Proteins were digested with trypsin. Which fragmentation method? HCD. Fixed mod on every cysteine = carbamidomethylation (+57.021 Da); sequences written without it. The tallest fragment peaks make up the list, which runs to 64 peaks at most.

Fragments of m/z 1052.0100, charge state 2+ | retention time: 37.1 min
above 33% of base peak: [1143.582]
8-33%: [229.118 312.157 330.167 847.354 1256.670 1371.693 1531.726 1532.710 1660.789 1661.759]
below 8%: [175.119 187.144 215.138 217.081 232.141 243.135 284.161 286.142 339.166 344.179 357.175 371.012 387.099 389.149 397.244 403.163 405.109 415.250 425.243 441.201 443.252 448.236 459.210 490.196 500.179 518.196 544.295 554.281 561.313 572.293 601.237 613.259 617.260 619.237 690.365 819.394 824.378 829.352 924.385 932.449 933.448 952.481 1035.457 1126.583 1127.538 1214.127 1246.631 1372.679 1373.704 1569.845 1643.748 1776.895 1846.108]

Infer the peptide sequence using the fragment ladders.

Neutral mass 2102.005 Da (precursor m/z 1052.0100, 2+).

y series, C-terminal end first, starting from the mass of water plus a proton (19.018):
y1 175.119: +156.101 = R
y3 448.236: +273.117 = maybe C(+57.02) + L/I, or S + W; order not shown
y4 561.313: +113.077 = L/I
y5 690.365: +129.052 = E
y6 819.394: +129.029 = E
y7 933.448: +114.054 = N
y9 1143.582: +210.134 = maybe L/I + P; order not shown
y10 1256.670: +113.088 = L/I
y11 1371.693: +115.023 = D
y12 1531.726: +160.033 = C(+57.02)
Between the last y ion and the whole peptide (MH+): 571.29 = a gap that this step does not resolve

b series, reading in from the N-terminus, initial value a proton (1.007):
b2 229.118: +228.111 = maybe D + L/I, or E + V, or M + P; order not shown
b3 330.167: +101.049 = T
b4 443.252: +113.085 = L/I
b5 572.293: +129.041 = E
b7 847.354: +275.061 = maybe C(+57.02) + D; order not shown

These singly charged ions give only part of the sequence: (228.111 Da)TLECDL(210.134 Da)NEEL(273.117 Da)R. L = Leu or Ile.

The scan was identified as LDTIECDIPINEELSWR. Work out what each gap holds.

LD weighs 228.111, for the gap of 228.111.
PI weighs 210.137, for the gap of 210.134.
SW weighs 273.111, for the gap of 273.117.
Total: 2101.999 Da calculated, 2102.005 Da from the precursor.

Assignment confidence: firm
What each peak is: 175.119 (y(1)), 187.144 (TI-CO internal), 215.138 (TI internal), 217.081 (DT internal), 229.118 (b(2)), 243.135 (IE internal), 312.157 (b(3)-H2O), 330.167 (b(3)), 339.166 (INE-H2O internal), 357.175 (INE internal), 387.099 (ECD-H2O internal), 389.149 (CDI internal), 403.163 (IEC internal), 405.109 (ECD internal), 425.243 (b(4)-H2O), 443.252 (b(4)), 448.236 (y(3)), 459.210 (DTIE internal), 518.196 (IECD internal), 544.295 (y(4)-NH3), 554.281 (b(5)-H2O), 561.313 (y(4)), 572.293 (b(5)), 690.365 (y(5)), 819.394 (y(6)), 829.352 (b(7)-H2O), 847.354 (b(7)), 933.448 (y(7)), 1143.582 (y(9)), 1256.670 (y(10)), 1371.693 (y(11)), 1531.726 (y(12)), 1643.748 (y(13)-NH3), 1660.789 (y(13))